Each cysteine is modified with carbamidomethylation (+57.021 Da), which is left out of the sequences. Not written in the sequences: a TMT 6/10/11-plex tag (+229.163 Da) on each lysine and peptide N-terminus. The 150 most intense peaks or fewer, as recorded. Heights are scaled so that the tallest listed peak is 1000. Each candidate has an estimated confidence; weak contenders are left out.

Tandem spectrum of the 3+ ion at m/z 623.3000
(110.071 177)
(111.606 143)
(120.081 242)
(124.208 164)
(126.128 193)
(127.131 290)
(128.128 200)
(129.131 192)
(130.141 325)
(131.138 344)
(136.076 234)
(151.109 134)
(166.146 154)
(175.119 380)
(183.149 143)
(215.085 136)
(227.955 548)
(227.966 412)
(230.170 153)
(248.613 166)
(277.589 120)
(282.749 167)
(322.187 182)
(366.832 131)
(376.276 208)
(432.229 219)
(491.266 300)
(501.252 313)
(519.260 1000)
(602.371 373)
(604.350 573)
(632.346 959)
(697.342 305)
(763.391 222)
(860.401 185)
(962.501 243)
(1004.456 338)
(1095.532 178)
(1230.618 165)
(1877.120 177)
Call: DSSIMTGSYNNFFR (confidence 0.99)
Error: +0.4 ppm | Bond coverage: 9 of 13 | Observed mass: 1866.878 Da | Residues whose order the peaks leave open: D1-S2, G7-S8, N10-F12
Ion assignments: imm(F) = 120.08 | reporter ion = 126.13 | reporter ion = 127.13 | reporter ion = 128.13 | reporter ion = 129.13 | reporter ion = 130.14 | reporter ion = 131.14 | imm(Y) = 136.08 | y1 = 175.12 | intact tag = 230.17 | y2 = 322.19 | b2 = 432.23 | a3 = 491.27 | b3-H2O = 501.25 | b3 = 519.26 | a4 = 604.35 | b4 = 632.35 | y5 = 697.34 | b5 = 763.39 | y6 = 860.40 | y8 = 1004.46

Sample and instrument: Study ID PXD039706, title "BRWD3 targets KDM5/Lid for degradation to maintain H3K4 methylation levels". Material from Drosophila melanogaster was analysed. Recorded for this sample: material: embryos; time: 18-24 h after egg laying; extract: anti-HA immunoprecipitation; mixed conditions: BRWD3-HA IP and Oregon-R control IP, 3 replicates each. Proteolysis was carried out with trypsin. Mass spectrometer Orbitrap Fusion, fragmentation HCD.